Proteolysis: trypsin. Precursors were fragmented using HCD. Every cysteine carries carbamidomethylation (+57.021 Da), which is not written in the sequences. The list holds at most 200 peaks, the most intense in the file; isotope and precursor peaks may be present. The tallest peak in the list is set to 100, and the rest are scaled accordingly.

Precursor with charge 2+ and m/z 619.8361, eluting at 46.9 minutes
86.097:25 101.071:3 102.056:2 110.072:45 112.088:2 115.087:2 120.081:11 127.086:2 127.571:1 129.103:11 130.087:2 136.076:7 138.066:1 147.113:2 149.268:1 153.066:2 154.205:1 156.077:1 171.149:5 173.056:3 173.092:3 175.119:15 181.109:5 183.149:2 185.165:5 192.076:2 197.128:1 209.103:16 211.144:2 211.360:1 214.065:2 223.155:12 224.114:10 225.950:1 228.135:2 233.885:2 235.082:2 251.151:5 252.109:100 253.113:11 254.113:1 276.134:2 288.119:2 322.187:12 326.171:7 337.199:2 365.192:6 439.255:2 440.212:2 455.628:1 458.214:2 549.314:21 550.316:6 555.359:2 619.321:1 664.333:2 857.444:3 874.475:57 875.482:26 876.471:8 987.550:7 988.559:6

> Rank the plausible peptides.
(+43.01)-AHLPLDINFR [near certain, 99%]

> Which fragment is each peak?
- 252.109: b2
- 874.475: y7
- 110.072: imm. H
- 875.482: y7 13C
- 86.097: imm. L/I
- 549.314: y4
- 175.119: y1
- 322.187: y2
- 223.155: HL-CO internal
- 120.081: imm. F
- 253.113: b2 13C
- 224.114: a2
- 987.550: y8
- 326.171: PLD internal
- 365.192: b3
- 550.316: y4 13C
- 988.559: y8 13C
- 251.151: HL internal
- 857.444: y7-NH3
- 112.088: imm. R-NH3
- 337.199: a3
- 439.255: LPLD internal
- 183.149: LP-CO internal
- 211.144: LP internal
- 664.333: y5
- 228.135: IN internal
- 254.113: b2 13C2